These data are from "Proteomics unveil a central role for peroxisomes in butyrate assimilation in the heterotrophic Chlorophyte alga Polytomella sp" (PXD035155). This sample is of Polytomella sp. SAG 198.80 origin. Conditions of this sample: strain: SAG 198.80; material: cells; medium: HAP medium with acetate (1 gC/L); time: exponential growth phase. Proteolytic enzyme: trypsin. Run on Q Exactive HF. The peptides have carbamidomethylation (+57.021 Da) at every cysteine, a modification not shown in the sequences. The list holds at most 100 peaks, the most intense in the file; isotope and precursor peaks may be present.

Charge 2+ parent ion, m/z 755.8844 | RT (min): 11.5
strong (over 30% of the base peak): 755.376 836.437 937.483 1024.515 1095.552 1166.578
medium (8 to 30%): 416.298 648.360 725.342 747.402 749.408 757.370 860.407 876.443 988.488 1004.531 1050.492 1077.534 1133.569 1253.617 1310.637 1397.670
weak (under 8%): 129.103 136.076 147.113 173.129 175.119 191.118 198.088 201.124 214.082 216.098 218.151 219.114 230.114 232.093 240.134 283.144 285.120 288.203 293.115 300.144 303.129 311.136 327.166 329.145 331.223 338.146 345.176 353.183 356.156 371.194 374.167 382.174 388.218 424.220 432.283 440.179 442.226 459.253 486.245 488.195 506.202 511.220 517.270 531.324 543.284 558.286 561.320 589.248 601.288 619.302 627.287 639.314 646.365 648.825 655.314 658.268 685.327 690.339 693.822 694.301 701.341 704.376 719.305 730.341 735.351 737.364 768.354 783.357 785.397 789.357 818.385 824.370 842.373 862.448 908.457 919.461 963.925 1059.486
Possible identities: {"ISGSAASTSTSETLAK": 0.99}
Molecular formula: C61H107N17O27; Calculated mass: 1509.7522 Da; Intensity explained: 53%; Protein match: PUM-HD domain-containing protein (PPAR00522_LOCUS17368, A0A7S0VAI8); Protein positions: 812-827; Neutral mass: 1509.754 Da; Residues the ladder does not order: T13-L14
Labelled peaks:
y1-H2O: 129.103
y1: 147.113
a2: 173.129
internal GSA-H2O: 198.088
b2: 201.124
internal SGS-H2O: 214.082
internal GSA: 216.098
y2: 218.151
internal SAA: 230.114
internal SGS: 232.093
b3-H2O: 240.134
internal SGSA: 303.129
b4-H2O: 327.166
b4: 345.176
y4: 432.283
y5: 561.320
y6: 648.360
y15-H2O++: 690.339
y7: 749.408
y8: 836.437
y9-H2O: 919.461
y9: 937.483
y10: 1024.515
y11-H2O: 1077.534
y11: 1095.552
y12: 1166.578
y13: 1253.617
y14: 1310.637
y15: 1397.670